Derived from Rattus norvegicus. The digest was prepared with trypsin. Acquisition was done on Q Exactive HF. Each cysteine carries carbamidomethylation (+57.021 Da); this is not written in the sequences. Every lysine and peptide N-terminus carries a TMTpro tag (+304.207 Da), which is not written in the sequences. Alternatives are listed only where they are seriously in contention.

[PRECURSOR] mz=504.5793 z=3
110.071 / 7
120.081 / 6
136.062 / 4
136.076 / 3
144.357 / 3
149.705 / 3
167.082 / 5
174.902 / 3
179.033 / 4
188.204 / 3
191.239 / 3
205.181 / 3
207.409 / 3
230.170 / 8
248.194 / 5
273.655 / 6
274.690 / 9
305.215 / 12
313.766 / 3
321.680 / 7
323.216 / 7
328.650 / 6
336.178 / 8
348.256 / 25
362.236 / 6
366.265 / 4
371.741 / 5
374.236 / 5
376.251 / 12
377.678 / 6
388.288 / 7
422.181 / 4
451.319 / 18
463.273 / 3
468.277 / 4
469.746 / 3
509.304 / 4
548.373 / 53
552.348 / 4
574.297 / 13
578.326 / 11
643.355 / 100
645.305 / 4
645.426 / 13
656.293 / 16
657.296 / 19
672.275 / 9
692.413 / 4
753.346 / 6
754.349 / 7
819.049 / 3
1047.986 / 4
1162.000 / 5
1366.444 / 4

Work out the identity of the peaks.
451.319 -> y1+ | 548.373 -> y2+ | 274.690 -> y2++ | 645.426 -> y3+ | 323.216 -> y3++ | 371.741 -> y4++ | 672.275 -> b3-H3PO4+ | 305.215 -> cleaved tag

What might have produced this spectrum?
S[+79.9663]MS[+79.9663]PPPK
Estimated probability: 99%
Alternatives: none

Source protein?
Serine/arginine-rich splicing factor 6 (Srsf6, G3V6S8), residues 314 to 320 (shared; other genes: 1).

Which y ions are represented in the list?
y1, y2, y3 and y4.

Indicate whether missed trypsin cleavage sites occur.
Count: 0.